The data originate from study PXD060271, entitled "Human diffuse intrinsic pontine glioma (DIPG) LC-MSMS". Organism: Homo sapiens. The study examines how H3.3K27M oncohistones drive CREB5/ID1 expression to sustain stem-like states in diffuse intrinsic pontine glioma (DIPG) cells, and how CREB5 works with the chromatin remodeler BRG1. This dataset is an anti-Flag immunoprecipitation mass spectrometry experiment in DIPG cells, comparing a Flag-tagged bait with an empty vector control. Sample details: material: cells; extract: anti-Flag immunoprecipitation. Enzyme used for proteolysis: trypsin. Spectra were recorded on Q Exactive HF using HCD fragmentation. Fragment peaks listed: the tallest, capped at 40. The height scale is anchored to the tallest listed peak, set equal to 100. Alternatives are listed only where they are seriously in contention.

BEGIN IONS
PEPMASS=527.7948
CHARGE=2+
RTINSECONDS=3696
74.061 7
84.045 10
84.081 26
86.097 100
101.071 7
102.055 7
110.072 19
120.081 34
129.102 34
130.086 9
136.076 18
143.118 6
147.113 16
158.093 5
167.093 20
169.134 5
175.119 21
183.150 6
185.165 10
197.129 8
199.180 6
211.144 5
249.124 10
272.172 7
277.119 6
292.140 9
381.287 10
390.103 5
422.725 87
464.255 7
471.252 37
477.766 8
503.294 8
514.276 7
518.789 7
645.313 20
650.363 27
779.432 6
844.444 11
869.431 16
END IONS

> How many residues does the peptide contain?
The peptide is 8 residues long.

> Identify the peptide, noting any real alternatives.
LPH[Carbamidomethyl]FQLSR
Probability: 90%

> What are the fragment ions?
84.05 -> imm(Q-NH3) | 86.10 -> imm(L/I) | 101.07 -> imm(Q) | 110.07 -> imm(H) | 120.08 -> imm(F) | 158.09 -> y1-NH3 | 175.12 -> y1 | 183.15 -> a2 | 211.14 -> b2 | 292.14 -> int PH[Carbamidomethyl] | 422.73 -> y6(2+) | 471.25 -> y7(2+) | 503.29 -> y4 | 518.79 -> precursor-H2O(2+) | 650.36 -> y5 | 844.44 -> y6